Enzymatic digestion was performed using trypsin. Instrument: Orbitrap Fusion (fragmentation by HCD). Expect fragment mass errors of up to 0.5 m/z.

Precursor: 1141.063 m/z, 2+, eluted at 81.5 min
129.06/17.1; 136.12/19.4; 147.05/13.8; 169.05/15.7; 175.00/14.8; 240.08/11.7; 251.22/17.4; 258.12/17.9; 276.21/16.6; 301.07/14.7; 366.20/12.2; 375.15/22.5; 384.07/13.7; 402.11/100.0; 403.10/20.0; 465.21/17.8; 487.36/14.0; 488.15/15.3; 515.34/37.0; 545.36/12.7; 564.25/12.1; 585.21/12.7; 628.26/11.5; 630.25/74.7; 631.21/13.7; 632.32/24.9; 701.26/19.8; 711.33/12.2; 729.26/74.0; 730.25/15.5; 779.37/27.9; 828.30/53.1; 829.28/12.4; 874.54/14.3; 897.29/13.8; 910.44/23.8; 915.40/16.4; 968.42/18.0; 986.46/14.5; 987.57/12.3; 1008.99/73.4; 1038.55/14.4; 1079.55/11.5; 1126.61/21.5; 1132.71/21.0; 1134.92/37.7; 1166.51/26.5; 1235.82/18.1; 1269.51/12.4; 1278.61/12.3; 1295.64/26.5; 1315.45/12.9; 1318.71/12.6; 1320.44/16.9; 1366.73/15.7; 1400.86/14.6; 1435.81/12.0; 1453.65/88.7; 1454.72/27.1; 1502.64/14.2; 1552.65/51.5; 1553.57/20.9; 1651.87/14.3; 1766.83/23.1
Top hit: TYHLDVVSAEQQMFSGLVEK 99%
Explained intensity: 75%
Bonds covered: 18 of 19
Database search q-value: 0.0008
Precursor neutral mass: 2280.111 Da
Order taken from the database: T1-Y2
Peak annotations:
y1-H2O: 129.06
imm Y: 136.12
y1: 147.05
y2-H2O: 258.12
y2: 276.21
y3: 375.15
b3-H2O: 384.07
b3: 402.11
b3 isotope: 403.10
y4: 488.15
b4: 515.34
y5: 545.36
b5: 630.25
b5 isotope: 631.21
y6: 632.32
a6: 701.26
b6-H2O: 711.33
b6: 729.26
b6 isotope: 730.25
y7: 779.37
b7: 828.30
b7 isotope: 829.28
b8-H2O or b16 2+: 897.29
y8: 910.44
b8: 915.40
b9-H2O: 968.42
b9: 986.46
y18 2+: 1008.99
y9: 1038.55
y10: 1166.51
y11-NH3: 1278.61
y11: 1295.64
y12: 1366.73
y13: 1453.65
y13 isotope: 1454.72
b13: 1502.64
y14: 1552.65
y14 isotope: 1553.57
y15: 1651.87
y16: 1766.83